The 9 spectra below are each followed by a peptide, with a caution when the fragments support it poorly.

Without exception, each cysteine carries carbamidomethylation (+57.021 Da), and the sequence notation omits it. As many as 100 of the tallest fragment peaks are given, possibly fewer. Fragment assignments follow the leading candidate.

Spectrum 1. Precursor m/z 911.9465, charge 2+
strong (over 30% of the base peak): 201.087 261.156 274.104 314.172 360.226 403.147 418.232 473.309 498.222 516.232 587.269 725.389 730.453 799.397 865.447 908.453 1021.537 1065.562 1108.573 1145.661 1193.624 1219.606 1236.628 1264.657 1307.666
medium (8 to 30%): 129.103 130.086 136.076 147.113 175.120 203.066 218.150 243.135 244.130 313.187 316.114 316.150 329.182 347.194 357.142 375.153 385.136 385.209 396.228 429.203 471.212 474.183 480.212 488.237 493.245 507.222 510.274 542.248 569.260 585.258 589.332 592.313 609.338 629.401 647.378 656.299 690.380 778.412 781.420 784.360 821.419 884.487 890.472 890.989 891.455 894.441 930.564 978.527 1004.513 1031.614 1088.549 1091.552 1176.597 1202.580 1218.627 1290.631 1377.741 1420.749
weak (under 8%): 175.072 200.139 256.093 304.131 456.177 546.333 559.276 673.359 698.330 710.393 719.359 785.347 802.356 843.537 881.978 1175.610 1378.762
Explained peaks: 129.103: y1-H2O | 130.086: y1-NH3 | 147.113: y1 | 175.072: a2 | 200.139: y2-H2O | 201.087: int. AE | 203.066: b2 | 218.150: y2 | 243.135: int. EL | 256.093: b3-H2O | 274.104: b3 | 313.187: int. LAQ | 314.172: int. AEL | 316.114: int. DAE | 329.182: y3-H2O | 347.194: y3 | 375.153: a4 | 385.136: b4-H2O | 385.209: int. AELA | 403.147: b4 | 418.232: y4 | 429.203: int. DAEL | 488.237: a5 | 498.222: b5-H2O | 516.232: b5 | 559.276: a6 | 569.260: b6-H2O | 587.269: b6 | 589.332: y5 | 673.359: y6-NH3 | 690.380: y6 | 802.356: b8 | 821.419: y7 | 908.453: y8 | 1004.513: y9-NH3 | 1021.537: y9 | 1091.552: y10-NH3 | 1108.573: y10 | 1218.627: y11-H2O | 1219.606: y11-NH3 | 1236.628: y11 | 1290.631: y12-NH3 | 1307.666: y12 | 1420.749: y13
ID: SDAELAQSISMTK[+43.0058]AEAK
ID confidence: 90%
Precursor error: +0.3 ppm

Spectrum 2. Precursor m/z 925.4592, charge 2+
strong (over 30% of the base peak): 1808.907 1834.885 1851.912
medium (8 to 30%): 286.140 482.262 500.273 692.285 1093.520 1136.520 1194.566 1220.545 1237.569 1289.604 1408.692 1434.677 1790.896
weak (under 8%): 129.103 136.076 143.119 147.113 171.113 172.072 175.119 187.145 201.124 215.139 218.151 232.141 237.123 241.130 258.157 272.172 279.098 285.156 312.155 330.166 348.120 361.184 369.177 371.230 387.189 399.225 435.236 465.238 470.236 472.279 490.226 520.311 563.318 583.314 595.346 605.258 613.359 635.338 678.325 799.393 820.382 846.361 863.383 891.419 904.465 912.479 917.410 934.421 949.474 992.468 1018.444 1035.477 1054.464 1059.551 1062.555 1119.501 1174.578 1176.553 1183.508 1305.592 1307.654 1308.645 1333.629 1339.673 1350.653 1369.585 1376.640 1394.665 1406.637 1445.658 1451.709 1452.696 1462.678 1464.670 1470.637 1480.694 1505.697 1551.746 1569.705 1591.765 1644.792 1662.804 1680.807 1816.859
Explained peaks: 143.119: a2 | 171.113: b2 | 175.119: y1 | 232.141: y2 | 286.140: b3 | 312.155: int. DIT-H2O | 330.166: int. DIT | 361.184: y3 | 371.230: a4 | 399.225: b4 | 472.279: a5 | 482.262: b5-H2O | 490.226: y4 | 500.273: b5 | 595.346: b6-H2O | 605.258: y5 | 613.359: b6 | 692.285: y6 | 846.361: y7-NH3 | 863.383: y7 | 934.421: y8 | 1018.444: y9-NH3 | 1035.477: y9 | 1119.501: y10-NH3 | 1136.520: y10 | 1220.545: y11-NH3 | 1237.569: y11 | 1333.629: y12-NH3 | 1350.653: y12 | 1434.677: y13-NH3 | 1451.709: y13
ID: GLDITITTTAK[+43.0058]SDEEGR
ID confidence: 90%
Precursor error: -1.4 ppm | Protein's organism: Enterobacter cloacae

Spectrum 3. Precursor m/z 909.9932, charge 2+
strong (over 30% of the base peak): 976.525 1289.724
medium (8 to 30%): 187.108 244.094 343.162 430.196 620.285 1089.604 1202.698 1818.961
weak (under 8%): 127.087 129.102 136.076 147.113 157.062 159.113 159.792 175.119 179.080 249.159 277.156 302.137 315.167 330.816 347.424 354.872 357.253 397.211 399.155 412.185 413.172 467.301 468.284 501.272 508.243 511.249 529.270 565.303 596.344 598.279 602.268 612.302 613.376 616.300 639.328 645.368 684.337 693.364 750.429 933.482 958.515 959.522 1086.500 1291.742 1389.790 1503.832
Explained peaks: 129.102: y1-H2O | 147.113: y1 | 159.113: a2 | 187.108: b2 | 244.094: int. QD | 302.137: int. DVS | 315.167: b3 | 343.162: int. VQD | 357.253: y3 | 412.185: b4-H2O | 413.172: b4-NH3 | 430.196: b4 | 467.301: y4-H2O | 468.284: y4-NH3 | 501.272: a5 | 511.249: b5-H2O | 529.270: b5 | 596.344: y5-NH3 | 598.279: b6-H2O | 613.376: y5 | 616.300: b6 | 620.285: int. PEHQQ | 645.368: y11²⁺ | 750.429: y6 | 958.515: y8-H2O | 959.522: y8-H2O isotope | 976.525: y8 | 1089.604: y9 | 1202.698: y10 | 1289.724: y11 | 1503.832: y13
ID: SVQDVSLLPEHQQPLK with an M+1 precursor
ID confidence: 99%
Protein's organism: Enterobacter cloacae

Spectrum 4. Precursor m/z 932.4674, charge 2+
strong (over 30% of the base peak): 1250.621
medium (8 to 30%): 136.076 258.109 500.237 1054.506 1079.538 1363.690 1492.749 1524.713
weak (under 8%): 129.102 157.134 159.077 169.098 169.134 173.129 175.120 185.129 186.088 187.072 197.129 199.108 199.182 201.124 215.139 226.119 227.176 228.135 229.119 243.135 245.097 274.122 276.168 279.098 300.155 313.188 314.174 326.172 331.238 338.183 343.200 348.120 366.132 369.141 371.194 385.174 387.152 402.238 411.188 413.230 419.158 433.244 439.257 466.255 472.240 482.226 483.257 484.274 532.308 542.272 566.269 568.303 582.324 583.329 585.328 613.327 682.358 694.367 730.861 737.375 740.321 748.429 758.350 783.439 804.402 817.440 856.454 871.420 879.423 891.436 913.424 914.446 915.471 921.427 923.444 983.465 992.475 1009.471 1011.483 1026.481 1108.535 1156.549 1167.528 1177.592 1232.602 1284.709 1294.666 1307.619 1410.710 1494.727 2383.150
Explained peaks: 136.076: immonium Y | 157.134: int. AI-CO | 159.077: a2 | 169.134: int. PV-CO | 175.120: y1 | 185.129: int. AI | 187.072: b2 | 197.129: int. PV | 201.124: int. VE-CO | 215.139: int. IE-CO | 229.119: int. VE | 243.135: int. IE | 258.109: b3 | 276.168: y2 | 314.174: int. EAI | 343.200: a4 | 371.194: b4 | 413.230: y3 | 439.257: int. ELPV | 472.240: a5 | 482.226: b5-H2O | 500.237: b5 | 542.272: y4 | 585.328: a6 | 613.327: b6 | 682.358: y11²⁺ | 804.402: y6 | 891.436: y7 | 1054.506: y8 | 1232.602: y10-H2O | 1250.621: y10 | 1492.749: y12
ID: GEAIELPVYSYVEHTR with an M+1 precursor
ID confidence: 99%
Protein's organism: Enterobacter cloacae

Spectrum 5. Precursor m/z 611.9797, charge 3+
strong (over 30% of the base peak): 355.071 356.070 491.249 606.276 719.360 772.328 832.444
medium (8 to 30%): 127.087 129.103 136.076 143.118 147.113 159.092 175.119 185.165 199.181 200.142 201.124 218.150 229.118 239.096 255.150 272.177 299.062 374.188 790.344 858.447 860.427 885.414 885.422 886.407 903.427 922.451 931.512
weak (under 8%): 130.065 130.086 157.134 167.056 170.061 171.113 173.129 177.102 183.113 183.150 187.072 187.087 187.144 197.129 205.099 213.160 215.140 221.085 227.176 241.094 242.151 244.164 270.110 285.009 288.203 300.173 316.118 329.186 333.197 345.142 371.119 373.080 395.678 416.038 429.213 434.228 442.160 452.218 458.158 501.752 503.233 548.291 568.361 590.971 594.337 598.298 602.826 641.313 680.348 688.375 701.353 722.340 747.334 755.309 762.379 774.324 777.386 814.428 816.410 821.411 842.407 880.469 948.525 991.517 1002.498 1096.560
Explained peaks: 129.103: y1-H2O | 130.086: y1-NH3 | 147.113: y1 | 185.165: int. LV-CO | 187.072: int. EG | 187.144: int. TL-CO | 197.129: int. TL-H2O | 199.181: int. LL-CO | 200.142: y2-H2O | 201.124: y2-NH3 | 213.160: int. LV | 215.140: int. TL | 218.150: y2 | 227.176: int. LL | 229.118: int. LD | 316.118: int. EGE | 329.186: y3-H2O | 345.142: int. GSEA | 374.188: b3 | 395.678: b7²⁺ | 429.213: int. AK[+43.0058]EG | 434.228: y4 | 452.218: b8²⁺ | 491.249: y5 | 501.752: b9²⁺ | 503.233: b4 | 606.276: y6 | 701.353: y7-H2O | 719.360: y7 | 772.328: b7-H2O | 790.344: b7 | 814.428: y8-H2O | 832.444: y8 | 885.414: b8-H2O | 886.407: b8-NH3 | 903.427: b8 | 931.512: y9 | 1002.498: b9
ID: MAK[+43.0058]EGETLVLLDGSEAK
ID confidence: 75%
Competing matches: [+43.0058]-MAKEGETLVLLDGSEAK - 10%; other - 15%
Same sequence; the site is what is uncertain.
Protein's organism: Enterobacter cloacae

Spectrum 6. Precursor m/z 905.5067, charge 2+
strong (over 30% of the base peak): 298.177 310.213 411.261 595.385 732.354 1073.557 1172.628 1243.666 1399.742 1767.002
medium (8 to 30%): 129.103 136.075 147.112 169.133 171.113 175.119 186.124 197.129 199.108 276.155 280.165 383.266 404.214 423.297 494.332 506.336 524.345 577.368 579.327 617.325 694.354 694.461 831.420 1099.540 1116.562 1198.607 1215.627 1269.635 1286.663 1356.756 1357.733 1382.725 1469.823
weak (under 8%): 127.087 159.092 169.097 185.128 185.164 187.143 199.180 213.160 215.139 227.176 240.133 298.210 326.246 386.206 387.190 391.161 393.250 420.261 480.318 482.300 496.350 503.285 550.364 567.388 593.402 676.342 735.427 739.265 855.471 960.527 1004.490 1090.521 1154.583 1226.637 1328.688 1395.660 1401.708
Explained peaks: 129.103: y1-H2O | 147.112: y1 | 169.133: int. PV-CO | 171.113: a2 | 185.128: int. LA | 185.164: int. VI-CO | 197.129: int. PV | 199.108: b2 | 199.180: int. IL-CO | 213.160: int. VI | 227.176: int. IL | 276.155: y2 | 280.165: b3-H2O | 298.177: b3 | 298.210: int. ILA | 310.213: int. PVI | 326.246: int. VIL | 383.266: a4 | 386.206: y3-H2O | 387.190: y3-NH3 | 393.250: b4-H2O | 404.214: y3 | 411.261: b4 | 423.297: int. PVIL | 494.332: int. PVILA | 496.350: a5 | 503.285: y4 | 506.336: b5-H2O | 524.345: b5 | 567.388: a6 | 577.368: b6-H2O | 593.402: int. PVILAV | 595.385: b6 | 617.325: y5 | 694.461: b7 | 732.354: y6 | 831.420: y7 | 1099.540: y9-NH3 | 1116.562: y9 | 1198.607: y10-NH3 | 1215.627: y10 | 1269.635: y11-NH3 | 1286.663: y11 | 1382.725: y12-NH3 | 1399.742: y12
ID: TPVILAVNK[+43.0058]VDNVQEK
ID confidence: 90%
Precursor error: -0.4 ppm

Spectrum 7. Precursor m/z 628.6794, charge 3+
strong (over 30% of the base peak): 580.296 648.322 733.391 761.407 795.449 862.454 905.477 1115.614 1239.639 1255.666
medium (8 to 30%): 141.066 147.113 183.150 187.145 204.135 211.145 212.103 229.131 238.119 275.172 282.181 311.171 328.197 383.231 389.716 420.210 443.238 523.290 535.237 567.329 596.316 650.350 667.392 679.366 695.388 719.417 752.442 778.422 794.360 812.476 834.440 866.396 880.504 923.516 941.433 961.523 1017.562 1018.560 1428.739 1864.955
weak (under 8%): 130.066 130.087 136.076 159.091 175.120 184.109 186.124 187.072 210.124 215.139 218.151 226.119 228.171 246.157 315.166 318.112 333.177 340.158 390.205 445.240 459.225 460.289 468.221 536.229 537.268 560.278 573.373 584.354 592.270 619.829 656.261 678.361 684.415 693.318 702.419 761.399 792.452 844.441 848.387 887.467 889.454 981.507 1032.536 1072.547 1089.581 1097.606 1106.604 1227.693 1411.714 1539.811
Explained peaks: 130.087: y1-NH3 | 147.113: y1 | 186.124: y2-H2O | 187.072: int. EG | 187.145: int. TI-CO | 204.135: y2 | 212.103: b2-NH3 | 215.139: int. TI | 228.171: int. VK | 229.131: b2 | 311.171: b3-NH3 | 315.166: y3-H2O | 328.197: b3 | 333.177: y3 | 340.158: int. PNQ | 389.716: b7-NH3²⁺ | 420.210: y4 | 468.221: int. PNQQ | 535.237: y5 | 648.322: y6 | 667.392: b6 | 761.407: y7 | 778.422: b7-NH3 | 795.449: b7 | 844.441: y8-H2O | 862.454: y8 | 923.516: b8 | 961.523: y9 | 1072.547: y10-NH3 | 1089.581: y10 | 1106.604: b10-NH3 | 1411.714: y13-NH3 | 1428.739: y13 | 1539.811: y14-NH3
ID: GK[+43.0058]VKPNQQVTIIDSEGK
ID confidence: 85%
Competing matches: other - 15%
Precursor error: +2.7 ppm

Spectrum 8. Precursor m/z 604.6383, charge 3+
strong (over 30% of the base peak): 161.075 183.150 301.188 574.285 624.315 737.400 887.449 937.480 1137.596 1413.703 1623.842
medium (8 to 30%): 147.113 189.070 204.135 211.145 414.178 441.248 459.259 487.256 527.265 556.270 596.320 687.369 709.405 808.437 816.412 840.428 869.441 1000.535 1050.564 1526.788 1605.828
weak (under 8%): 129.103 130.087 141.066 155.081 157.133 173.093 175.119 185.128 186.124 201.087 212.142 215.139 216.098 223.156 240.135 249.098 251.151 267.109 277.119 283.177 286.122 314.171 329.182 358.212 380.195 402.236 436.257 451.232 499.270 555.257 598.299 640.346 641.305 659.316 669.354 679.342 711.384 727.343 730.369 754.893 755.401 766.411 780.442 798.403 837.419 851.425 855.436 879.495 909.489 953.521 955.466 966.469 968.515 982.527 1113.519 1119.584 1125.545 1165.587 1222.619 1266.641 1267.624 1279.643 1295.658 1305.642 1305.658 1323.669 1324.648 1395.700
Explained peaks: 129.103: y1-H2O | 130.087: y1-NH3 | 147.113: y1 | 155.081: int. PG | 157.133: int. IA-CO | 161.075: a2 | 173.093: int. AE-CO | 183.150: int. PL-CO | 185.128: int. IA | 186.124: y2-H2O | 189.070: b2 | 201.087: int. AE | 204.135: y2 | 211.145: int. PL | 223.156: int. HI-CO | 249.098: int. EH-H2O | 251.151: int. HI | 267.109: int. EH | 277.119: int. FE | 283.177: y3-H2O | 286.122: b3 | 301.188: y3 | 314.171: int. IAE | 358.212: int. PLF | 380.195: int. EHI | 402.236: y4 | 414.178: int. FEH | 441.248: y5-H2O | 451.232: int. EHIA | 459.259: y5 | 487.256: int. PLFE | 527.265: int. LFEH | 556.270: y6-H2O | 574.285: y6 | 624.315: int. PLFEH | 669.354: y7-H2O | 687.369: y7 | 737.400: int. PLFEHI | 754.893: y14-H2O²⁺ | 755.401: y14-H2O²⁺ isotope | 798.403: y8-H2O | 816.412: y8 | 869.441: y9-H2O | 887.449: y9 | 982.527: y10-H2O | 1000.535: y10 | 1119.584: y11-H2O | 1125.545: b10 | 1137.596: y11 | 1266.641: y12 | 1267.624: y12 isotope | 1395.700: y13-H2O | 1413.703: y13 | 1526.788: y14 | 1605.828: y15-H2O | 1623.842: y15
ID: GMPLFEHIAELN[+0.9840]GTPGK
ID confidence: 99%
Precursor error: +0.4 ppm | Protein's organism: Enterobacter cloacae

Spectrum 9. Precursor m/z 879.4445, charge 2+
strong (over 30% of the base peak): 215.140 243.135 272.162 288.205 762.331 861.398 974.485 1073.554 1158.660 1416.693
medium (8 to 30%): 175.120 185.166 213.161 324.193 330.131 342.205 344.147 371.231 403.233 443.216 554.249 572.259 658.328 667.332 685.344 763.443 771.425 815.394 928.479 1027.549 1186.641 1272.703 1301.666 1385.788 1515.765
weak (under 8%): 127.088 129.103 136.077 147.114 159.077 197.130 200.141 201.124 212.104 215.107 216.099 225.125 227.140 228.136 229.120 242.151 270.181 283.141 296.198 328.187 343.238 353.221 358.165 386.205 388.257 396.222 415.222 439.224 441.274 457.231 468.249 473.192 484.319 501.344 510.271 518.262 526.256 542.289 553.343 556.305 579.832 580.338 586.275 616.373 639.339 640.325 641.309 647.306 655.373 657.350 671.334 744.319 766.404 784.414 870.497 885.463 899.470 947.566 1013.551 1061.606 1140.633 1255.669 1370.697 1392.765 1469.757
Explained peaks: 175.120: y1 | 185.166: int. LV-CO | 201.124: int. DI-CO | 213.161: int. LV | 215.107: int. VD | 215.140: a2 | 225.125: b2-H2O | 229.120: int. DI | 243.135: b2 | 288.205: y2 | 324.193: b3-H2O | 328.187: int. LVD | 330.131: int. VDD | 342.205: b3 | 344.147: int. DDI | 386.205: y3-NH3 | 403.233: y3 | 439.224: b4-H2O | 441.274: int. DIVL | 443.216: int. LVDD | 457.231: b4 | 473.192: int. EDDI | 518.262: y4 | 554.249: b5-H2O | 572.259: b5 | 647.306: y5 | 657.350: a6 | 667.332: b6-H2O | 685.344: b6 | 744.319: y6-H2O | 762.331: y6 | 766.404: b7-H2O | 784.414: b7 | 861.398: y7 | 974.485: y8 | 1073.554: y9 | 1186.641: y10 | 1301.666: y11 | 1416.693: y12 | 1515.765: y13
ID: ELVDDIVLVS[+27.9949]EDDIR
ID confidence: 90%
Precursor error: +0.8 ppm

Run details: Sample origin: Enterobacter cloacae. Peptides were generated by digestion with trypsin. The mass spectrometer used for acquisition was Q Exactive Plus. The software merged each recognised isotope cluster into one peak at charge 1.